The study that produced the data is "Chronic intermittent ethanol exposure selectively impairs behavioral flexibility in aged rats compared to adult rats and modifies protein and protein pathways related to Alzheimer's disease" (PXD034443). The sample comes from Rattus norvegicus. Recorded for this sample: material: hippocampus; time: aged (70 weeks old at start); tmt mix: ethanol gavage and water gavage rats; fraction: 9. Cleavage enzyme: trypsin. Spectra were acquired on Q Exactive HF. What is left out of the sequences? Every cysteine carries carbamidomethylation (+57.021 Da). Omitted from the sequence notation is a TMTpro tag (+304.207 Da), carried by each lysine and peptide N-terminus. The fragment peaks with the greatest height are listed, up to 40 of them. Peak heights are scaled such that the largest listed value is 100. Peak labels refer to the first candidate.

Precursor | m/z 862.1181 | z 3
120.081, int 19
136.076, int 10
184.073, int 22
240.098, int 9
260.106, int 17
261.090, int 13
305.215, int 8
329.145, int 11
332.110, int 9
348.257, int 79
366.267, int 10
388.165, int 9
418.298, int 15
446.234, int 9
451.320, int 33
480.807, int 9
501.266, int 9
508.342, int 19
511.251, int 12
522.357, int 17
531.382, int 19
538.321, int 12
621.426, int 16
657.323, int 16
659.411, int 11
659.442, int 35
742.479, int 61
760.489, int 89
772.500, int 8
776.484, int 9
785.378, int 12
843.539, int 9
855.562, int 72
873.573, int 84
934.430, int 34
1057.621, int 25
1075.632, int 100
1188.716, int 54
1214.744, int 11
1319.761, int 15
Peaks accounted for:
y9	934.430
b1	418.298
b2	531.382
b3	659.442
b4	760.489
b5	873.573
b7	1075.632
b8	1188.716
b9	1319.761
y2-H2O	260.106
y2-NH3	261.090
y3-H2O	388.165
b4-H2O	742.479
b5-H2O	855.562
b7-H2O	1057.621
internal-PSGS	329.145
whole tag	305.215
Proposed peptide: LLQTISDLMMSLPSGSSLQQM (confidence 0.90)
Mods: only the fixed ones
Matched intensity: 64%
Cleavages seen: 9 of 20
Termini: one end was not made by the enzyme